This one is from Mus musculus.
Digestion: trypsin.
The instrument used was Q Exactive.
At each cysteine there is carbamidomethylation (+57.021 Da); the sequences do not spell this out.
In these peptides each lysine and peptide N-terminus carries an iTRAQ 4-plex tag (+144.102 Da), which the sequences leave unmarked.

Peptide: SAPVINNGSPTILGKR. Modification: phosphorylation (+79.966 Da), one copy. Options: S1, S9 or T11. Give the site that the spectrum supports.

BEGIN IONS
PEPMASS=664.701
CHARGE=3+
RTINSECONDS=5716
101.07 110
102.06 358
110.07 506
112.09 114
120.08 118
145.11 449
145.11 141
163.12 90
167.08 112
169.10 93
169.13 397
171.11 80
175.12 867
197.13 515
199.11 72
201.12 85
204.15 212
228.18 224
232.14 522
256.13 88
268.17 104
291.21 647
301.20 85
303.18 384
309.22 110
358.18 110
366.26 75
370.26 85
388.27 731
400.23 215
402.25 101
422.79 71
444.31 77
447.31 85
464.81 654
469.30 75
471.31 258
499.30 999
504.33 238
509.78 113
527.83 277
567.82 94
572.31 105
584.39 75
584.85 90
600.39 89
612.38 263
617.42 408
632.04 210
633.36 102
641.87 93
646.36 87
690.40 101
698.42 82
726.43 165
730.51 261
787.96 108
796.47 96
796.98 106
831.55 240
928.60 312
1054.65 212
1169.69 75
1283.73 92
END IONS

Site assignment: S9 (SAPVINNGS(ph)PTILGKR). For y(7)^2 at 464.81, y(6) at 831.55 and y(7) at 928.60, S9 gives a match and placement on T11 gives none. The ion evidence from b(1) at 232.14, b(2) at 303.18 and b(4) at 499.30 matches a modified S9 and not a modification on S1.

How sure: 0.99
Marked peaks:
175.12 y(1) +R
447.31 y(2) +K
504.33 y(3) +G
617.42 y(4) +L
309.22 y(4)^2
730.51 y(5) +I
831.55 y(6) +T
928.60 y(7) +P
464.81 y(7)^2
232.14 b(1) +S
303.18 b(2) +A
400.23 b(3) +P
499.30 b(4) +V
612.38 b(5) +I
726.43 b(6) +N
600.39 y(4)-NH3
1054.65 y(9)-H3PO4
527.83 y(9)-H3PO4^2
584.85 y(10)-H3PO4^2
641.87 y(11)-H3PO4^2
698.42 y(12)-H3PO4^2
796.47 y(14)-H3PO4^2
204.15 a(1)
471.31 a(4)
584.39 a(5)
632.04 prec-H3PO4^3
169.10 int AP
169.13 int PV-CO
171.11 int LG
197.13 int PV
199.11 int PT
268.17 int APV
112.09 Imm-R-NH3
145.11 intact tag
796.98 y(14)-H3PO4^2 isotope